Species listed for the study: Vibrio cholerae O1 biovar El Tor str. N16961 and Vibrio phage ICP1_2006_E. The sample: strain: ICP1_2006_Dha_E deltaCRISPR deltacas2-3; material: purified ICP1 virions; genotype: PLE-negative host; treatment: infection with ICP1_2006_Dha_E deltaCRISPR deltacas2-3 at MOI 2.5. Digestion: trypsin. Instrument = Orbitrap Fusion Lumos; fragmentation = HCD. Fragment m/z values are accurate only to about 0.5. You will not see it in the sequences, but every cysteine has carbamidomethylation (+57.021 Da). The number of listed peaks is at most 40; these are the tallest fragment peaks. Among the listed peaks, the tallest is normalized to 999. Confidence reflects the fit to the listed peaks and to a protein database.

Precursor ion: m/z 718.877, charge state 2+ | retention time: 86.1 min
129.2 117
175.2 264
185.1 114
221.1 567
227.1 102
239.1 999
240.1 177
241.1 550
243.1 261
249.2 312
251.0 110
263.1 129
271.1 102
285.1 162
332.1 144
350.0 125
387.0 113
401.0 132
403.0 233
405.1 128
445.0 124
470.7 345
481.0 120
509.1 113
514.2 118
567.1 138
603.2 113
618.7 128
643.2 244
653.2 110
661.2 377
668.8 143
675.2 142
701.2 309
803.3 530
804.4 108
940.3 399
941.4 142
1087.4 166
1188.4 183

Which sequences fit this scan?
TFTFHCELLLR
Conf.: 99%

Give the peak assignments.
y1+ = 175.2; y3+ = 401.0; y4+ = 514.2; y5+ = 643.2; y6+ = 803.3; y7+ = 940.3; y7++ = 470.7; y8+ = 1087.4; y9+ = 1188.4; b2+ = 249.2; b3+ = 350.0; y2-NH3+ = 271.1; b3-H2O+ = 332.1; a2+ = 221.1; y6+ isotope = 804.4; y7+ isotope = 941.4

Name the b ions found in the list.
b2 and b3.

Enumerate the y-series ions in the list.
y1, y3, y4, y5, y6, y7, y8 and y9.

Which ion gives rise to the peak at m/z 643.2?
mz=643.2; ion=y5+; description=the last 5 residues (ELLLR), charge 1+